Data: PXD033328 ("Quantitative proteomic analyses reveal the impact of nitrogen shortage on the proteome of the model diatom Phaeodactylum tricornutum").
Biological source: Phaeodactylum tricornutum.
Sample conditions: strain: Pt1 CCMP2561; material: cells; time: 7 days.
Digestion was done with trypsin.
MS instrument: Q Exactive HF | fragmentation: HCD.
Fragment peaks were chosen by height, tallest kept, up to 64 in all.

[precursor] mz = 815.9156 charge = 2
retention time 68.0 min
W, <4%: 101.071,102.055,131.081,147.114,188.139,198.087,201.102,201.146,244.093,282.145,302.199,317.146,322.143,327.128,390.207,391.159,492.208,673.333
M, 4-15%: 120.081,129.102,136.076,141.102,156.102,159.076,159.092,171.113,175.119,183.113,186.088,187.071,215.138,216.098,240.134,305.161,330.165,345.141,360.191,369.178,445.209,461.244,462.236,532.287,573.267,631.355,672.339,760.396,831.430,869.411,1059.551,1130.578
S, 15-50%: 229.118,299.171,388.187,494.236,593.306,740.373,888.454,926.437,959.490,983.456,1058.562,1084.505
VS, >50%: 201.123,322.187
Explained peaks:
  175.119 y(1)
  390.207 y(3)
  461.244 y(4)
  532.287 y(5)
  631.355 y(6)
  760.396 y(7)
  831.430 y(8)
  888.454 y(9)
  959.490 y(10)
  1058.562 y(11)
  388.187 b(3)
  445.209 b(4)
  573.267 b(5)
  672.339 b(6)
  983.456 b(10)-NH3
  360.191 a(3)
  299.171 internal LGQ
  462.236 internal YLGQ
  101.071 immonium Q
  102.055 immonium E
  136.076 immonium Y
Potential peptides:
- [Gln->pyro-Glu]-QYLGQVAGAEVAANTR	0.99
Modifications: cyclisation to pyroglutamate on the N-terminus
Theoretical neutral mass: 1629.8111 Da
Share of listed intensity explained: 36%
Bonds covered: 12 of 15
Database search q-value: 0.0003
Protein: Triosephosphate isomerase/glyceraldehyde-3-phosphate dehydrogenase (TPI-GapC3, Q9LE93)